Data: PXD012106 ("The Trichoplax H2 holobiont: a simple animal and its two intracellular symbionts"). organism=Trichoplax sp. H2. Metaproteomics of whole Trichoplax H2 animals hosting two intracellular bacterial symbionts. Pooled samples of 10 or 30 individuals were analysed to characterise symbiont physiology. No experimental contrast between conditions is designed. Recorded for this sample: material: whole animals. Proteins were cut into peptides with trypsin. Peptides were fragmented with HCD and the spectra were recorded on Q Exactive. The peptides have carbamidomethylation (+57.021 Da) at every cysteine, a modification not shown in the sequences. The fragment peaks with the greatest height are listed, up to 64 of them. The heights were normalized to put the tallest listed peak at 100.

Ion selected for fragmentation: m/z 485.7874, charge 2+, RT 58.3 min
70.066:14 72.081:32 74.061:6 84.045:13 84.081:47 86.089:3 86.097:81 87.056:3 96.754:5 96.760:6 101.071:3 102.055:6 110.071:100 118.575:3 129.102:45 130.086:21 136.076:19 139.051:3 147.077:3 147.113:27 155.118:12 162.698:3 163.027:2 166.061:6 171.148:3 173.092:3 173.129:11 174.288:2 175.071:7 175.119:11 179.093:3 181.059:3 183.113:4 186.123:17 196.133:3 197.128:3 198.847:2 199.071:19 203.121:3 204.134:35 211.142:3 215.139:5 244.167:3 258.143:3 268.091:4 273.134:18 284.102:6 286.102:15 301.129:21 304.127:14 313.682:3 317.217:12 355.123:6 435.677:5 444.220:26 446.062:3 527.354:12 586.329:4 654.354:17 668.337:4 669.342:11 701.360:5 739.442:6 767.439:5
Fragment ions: 70.066 is imm. P | 74.061 is a1 | 84.081 is imm. K-NH3 | 86.097 is imm. L/I | 129.102 is y1-H2O | 130.086 is y1-NH3 | 147.113 is y1 | 173.092 is b2 | 186.123 is y2-H2O | 204.134 is y2 | 317.217 is y3 | 444.220 is b4 | 527.354 is y5 | 654.354 is b6 | 739.442 is a7 | 767.439 is b7
Best match: TARDPLLGK
Confidence: 99%
Modified residues: none
Share of listed intensity explained: 47%
Backbone bonds with an ion: 5 of 8
Protein: Cubilin (TRIADDRAFT_53561, B3RPJ1)
Position in protein: 2264-2272